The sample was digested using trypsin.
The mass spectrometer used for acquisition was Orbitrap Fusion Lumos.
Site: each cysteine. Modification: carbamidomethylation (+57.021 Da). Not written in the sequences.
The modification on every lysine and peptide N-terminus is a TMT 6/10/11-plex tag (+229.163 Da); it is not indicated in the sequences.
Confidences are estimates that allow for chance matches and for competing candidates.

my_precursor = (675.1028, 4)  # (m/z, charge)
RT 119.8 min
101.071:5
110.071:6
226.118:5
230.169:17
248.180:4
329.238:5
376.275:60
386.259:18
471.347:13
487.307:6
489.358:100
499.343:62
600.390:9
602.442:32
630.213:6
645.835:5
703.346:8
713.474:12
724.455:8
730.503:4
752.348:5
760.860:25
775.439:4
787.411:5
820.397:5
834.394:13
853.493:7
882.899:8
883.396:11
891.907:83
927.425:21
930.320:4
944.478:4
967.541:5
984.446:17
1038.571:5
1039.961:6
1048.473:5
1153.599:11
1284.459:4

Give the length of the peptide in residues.
It contains 20 residues.

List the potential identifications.
* VGIPQENADHDDFDANQLLK (confidence 99%)

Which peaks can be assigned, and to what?
489.358: y2 | 891.907: b14^2 | 499.343: b3 | 376.275: y1 | 602.442: y3 | 760.860: b12^2 | 927.425: b15^2 | 386.259: b2 | 230.169: intact tag | 984.446: b16^2 | 471.347: a3 | 834.394: b13^2 | 713.474: y4-17 | 1153.599: b9 | 883.396: b14-17^2 | 882.899: b14-18^2 | 703.346: b11^2 | 724.455: b5 | 853.493: b6 | 1039.961: b17-17^2 | 110.071: immonium H | 329.238: b1 | 1048.473: b17^2 | 645.835: b10^2 | 967.541: b7 | 101.071: immonium Q | 1038.571: b8 | 226.118: internal PQ | 752.348: b12-17^2 | 730.503: y4